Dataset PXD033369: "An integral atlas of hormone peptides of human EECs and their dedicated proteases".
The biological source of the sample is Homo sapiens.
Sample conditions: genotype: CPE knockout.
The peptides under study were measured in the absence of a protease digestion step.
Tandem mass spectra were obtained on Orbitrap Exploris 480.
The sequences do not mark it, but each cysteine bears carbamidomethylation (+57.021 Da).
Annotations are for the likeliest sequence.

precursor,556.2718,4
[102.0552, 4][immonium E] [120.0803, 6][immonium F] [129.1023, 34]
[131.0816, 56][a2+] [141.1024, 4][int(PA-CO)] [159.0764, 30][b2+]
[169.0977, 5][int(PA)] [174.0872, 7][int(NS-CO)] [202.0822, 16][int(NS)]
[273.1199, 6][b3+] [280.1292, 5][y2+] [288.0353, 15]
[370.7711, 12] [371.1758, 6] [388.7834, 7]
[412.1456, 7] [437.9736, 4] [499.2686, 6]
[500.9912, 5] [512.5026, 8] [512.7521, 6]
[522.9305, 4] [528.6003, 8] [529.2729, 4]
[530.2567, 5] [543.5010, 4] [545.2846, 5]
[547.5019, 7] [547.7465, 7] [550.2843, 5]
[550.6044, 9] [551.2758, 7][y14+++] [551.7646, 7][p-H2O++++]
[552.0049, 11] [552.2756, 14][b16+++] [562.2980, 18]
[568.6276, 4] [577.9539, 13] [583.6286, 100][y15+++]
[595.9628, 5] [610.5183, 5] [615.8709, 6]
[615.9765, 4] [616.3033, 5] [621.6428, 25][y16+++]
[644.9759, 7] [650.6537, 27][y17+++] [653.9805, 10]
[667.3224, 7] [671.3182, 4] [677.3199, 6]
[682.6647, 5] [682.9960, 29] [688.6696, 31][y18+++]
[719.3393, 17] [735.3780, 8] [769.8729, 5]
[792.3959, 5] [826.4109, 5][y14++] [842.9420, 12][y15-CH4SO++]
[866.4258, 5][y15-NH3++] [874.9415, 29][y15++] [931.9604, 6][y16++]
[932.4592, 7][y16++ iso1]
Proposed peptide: SANSNPAM(ox)APRERKAGCKNF (confidence 90%)
Modifications: oxidation on M8; Formula: C90H148N32O30S2; Precursor error: +4.5 ppm; Matched intensity: 55%; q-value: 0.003; From protein: Somatostatin (SST, P61278); Residues: 89-108; Organism: Homo sapiens; Observed mass: 2221.058 Da; Residues whose order the peaks leave open: S1-A2, A7-G16, C17-K18, N19-F20